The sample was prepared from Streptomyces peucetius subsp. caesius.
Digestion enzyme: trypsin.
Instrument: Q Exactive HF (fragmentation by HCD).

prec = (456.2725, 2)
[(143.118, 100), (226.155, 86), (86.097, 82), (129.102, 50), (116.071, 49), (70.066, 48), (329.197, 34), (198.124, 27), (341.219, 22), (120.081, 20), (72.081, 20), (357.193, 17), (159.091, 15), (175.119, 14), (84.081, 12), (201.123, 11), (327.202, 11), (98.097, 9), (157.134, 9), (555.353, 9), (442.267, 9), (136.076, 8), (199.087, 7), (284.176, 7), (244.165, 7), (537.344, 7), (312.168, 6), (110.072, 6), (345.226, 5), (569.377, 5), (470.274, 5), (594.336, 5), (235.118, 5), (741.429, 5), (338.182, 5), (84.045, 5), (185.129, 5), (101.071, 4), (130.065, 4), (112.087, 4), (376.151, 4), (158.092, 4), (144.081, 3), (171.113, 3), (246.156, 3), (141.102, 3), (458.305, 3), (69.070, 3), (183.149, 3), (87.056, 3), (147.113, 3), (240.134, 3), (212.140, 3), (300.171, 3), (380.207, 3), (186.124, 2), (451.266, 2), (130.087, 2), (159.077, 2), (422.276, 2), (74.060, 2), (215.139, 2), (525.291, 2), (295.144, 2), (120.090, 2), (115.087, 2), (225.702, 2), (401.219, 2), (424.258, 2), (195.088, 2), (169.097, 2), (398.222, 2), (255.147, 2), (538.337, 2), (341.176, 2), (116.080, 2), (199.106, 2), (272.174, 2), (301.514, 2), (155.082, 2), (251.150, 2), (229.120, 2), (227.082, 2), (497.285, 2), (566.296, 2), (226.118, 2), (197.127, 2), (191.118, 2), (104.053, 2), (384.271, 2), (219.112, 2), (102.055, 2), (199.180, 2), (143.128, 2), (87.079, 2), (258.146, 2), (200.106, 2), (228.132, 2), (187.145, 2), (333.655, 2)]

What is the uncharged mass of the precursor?
Subtract 1.00728 from the m/z and multiply the result by 2: 910.530 Da.

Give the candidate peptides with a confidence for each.
(cam)-LWLTPKP (prob. 90%)

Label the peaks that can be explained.
143.118 (a1) | 226.155 (y2-H2O) | 86.097 (immonium L/I) | 116.071 (y1) | 70.066 (immonium P) | 329.197 (a2) | 341.219 (y3) | 357.193 (b2) | 159.091 (immonium W) | 84.081 (immonium K-NH3) | 327.202 (int TPK) | 555.353 (y5) | 442.267 (y4) | 244.165 (y2) | 537.344 (y5-H2O) | 470.274 (b3) | 741.429 (y6) | 171.113 (b1) | 300.171 (int WL) | 74.060 (immonium T) | 215.139 (int LT) | 401.219 (int WLT) | 424.258 (y4-H2O) | 199.106 (int TP) | 272.174 (int WL-CO) | 197.127 (int LT-H2O) | 187.145 (int LT-CO)

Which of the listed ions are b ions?
b1, b2 and b3.

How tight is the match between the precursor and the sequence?
+3.1 ppm, based on a calculated m/z of 456.2711.

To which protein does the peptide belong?
SDR family NAD(P)-dependent oxidoreductase (OGH68_04265, A0ABY6I1P9), residues 245 to 251.